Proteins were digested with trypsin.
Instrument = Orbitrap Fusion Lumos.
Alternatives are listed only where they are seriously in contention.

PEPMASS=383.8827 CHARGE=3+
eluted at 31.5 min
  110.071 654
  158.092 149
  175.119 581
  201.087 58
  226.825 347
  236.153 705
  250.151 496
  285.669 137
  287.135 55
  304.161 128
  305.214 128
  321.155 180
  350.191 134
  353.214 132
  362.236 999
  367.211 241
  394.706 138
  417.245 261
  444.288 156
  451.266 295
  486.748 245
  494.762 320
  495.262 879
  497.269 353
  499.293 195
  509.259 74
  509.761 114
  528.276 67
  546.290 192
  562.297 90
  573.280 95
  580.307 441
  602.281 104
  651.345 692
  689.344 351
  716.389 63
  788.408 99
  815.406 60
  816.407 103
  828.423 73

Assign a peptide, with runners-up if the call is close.
(tmtpro)-GHAELYR
Estimated probability: 0.99

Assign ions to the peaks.
b1: 362.236
y5: 651.345
imm. H: 110.071
y1: 175.119
b2^2+: 250.151
y4: 580.307
y3: 451.266
b2: 499.293
y2-NH3: 321.155
y1-NH3: 158.092
y6^2+: 394.706
b3^2+: 285.669
b4^2+: 350.191
intact tag: 305.214
y6: 788.408
y4-H2O: 562.297
int. AE: 201.087